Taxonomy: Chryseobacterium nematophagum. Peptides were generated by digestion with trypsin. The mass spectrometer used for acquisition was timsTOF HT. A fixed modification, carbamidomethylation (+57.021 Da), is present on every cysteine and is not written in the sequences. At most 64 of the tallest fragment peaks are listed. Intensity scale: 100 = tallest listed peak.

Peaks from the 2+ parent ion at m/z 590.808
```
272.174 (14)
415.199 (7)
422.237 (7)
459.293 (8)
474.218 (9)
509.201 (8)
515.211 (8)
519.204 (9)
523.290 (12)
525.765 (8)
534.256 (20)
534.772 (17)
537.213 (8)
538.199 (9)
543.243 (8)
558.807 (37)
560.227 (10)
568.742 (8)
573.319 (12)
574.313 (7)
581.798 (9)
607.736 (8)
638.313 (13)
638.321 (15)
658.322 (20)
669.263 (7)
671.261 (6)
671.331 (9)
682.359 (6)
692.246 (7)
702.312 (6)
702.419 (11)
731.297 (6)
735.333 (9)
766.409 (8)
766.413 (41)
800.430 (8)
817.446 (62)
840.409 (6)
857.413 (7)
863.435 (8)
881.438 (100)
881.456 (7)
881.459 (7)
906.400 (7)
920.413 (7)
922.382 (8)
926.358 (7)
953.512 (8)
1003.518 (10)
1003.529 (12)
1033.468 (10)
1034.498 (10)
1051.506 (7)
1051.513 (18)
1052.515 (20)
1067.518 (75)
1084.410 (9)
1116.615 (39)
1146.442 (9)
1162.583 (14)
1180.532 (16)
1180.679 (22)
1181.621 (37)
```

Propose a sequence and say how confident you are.
- LWDKDTM(ox)KK [confident]

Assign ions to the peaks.
422.237 [y3] | 523.290 [y4] | 638.321 [y5] | 766.413 [y6] | 881.438 [y7] | 1067.518 [y8] | 534.256 [y8^2+] | 415.199 [b3] | 658.322 [b5] | 906.400 [b7] | 1034.498 [b8] | 459.293 [y4-64] | 817.446 [y7-64] | 863.435 [y7-18] | 1003.518 [y8-64] | 272.174 [a2] | 558.807 [precursor-64^2+] | 581.798 [precursor-18^2+]

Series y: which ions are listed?
y3, y4, y5, y6, y7 and y8.

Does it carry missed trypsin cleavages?
Total missed: 2 (after K4 and K8).

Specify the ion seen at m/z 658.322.
Peak m/z 658.322 -> b5: the first 5 residues (LWDKD), charge 1+.

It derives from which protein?
Phosphoribosylaminoimidazole-succinocarboxamide synthase (purC, A0A3M7TIC6), residues 201 to 209.